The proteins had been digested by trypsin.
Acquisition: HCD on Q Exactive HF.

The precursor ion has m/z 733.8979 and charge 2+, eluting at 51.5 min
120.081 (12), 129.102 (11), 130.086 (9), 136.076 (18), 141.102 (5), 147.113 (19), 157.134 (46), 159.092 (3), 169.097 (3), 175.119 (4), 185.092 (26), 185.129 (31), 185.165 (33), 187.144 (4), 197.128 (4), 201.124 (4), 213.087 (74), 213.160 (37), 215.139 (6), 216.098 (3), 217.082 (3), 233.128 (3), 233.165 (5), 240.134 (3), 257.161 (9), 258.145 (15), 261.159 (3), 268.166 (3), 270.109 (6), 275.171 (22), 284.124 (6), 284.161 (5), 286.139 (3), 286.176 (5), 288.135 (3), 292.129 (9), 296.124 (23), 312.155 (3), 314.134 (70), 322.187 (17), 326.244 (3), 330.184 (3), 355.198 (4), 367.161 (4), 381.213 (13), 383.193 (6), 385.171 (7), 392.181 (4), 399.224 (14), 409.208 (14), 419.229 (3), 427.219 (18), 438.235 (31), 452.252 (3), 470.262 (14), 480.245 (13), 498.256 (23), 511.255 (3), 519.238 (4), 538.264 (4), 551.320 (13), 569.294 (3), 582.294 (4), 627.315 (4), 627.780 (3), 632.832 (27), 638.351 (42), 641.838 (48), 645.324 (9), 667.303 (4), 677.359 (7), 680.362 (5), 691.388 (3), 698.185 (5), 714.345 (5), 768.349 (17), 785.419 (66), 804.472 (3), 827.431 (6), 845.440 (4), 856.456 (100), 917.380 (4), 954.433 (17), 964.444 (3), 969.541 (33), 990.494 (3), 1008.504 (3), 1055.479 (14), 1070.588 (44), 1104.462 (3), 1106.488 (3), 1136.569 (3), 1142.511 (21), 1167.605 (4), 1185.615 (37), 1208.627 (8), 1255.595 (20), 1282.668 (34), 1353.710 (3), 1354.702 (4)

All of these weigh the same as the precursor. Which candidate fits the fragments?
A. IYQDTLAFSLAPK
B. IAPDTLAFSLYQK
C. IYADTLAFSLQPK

Answer: B (IAPDTLAFSLYQK).

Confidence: 0.99
Marked peaks: {"imm. F": 120.081, "y1-H2O": 129.102, "y1-NH3": 130.086, "imm. Y": 136.076, "int. AP-CO": 141.102, "y1": 147.113, "a2": 157.134, "int. AP": 169.097, "int. PD-CO": 185.092, "b2": 185.129, "int. TL-CO": 187.144, "int. TL-H2O": 197.128, "int. SL": 201.124, "int. PD": 213.087, "int. TL": 215.139, "int. DT": 217.082, "y2-H2O": 257.161, "y2-NH3": 258.145, "int. TLA-H2O": 268.166, "y2": 275.171, "int. APD": 284.124, "int. TLA": 286.176, "int. YQ": 292.129, "int. PDT-H2O": 296.124, "int. PDT": 314.134, "int. APDT": 385.171, "int. LAFS": 419.229, "int. PDTL": 427.219, "y3": 438.235, "a5": 470.262, "b5-H2O": 480.245, "b5": 498.256, "int. FSLY": 511.255, "y4": 551.320, "y11-H2O(2+)": 632.832, "y5": 638.351, "y11(2+)": 641.838, "int. PDTLAF": 645.324, "y12(2+)": 677.359, "y6": 785.419, "y7": 856.456, "y8": 969.541, "y9": 1070.588, "y10-H2O": 1167.605, "y10": 1185.615, "y11": 1282.668, "y12": 1353.710, "y12+i": 1354.702}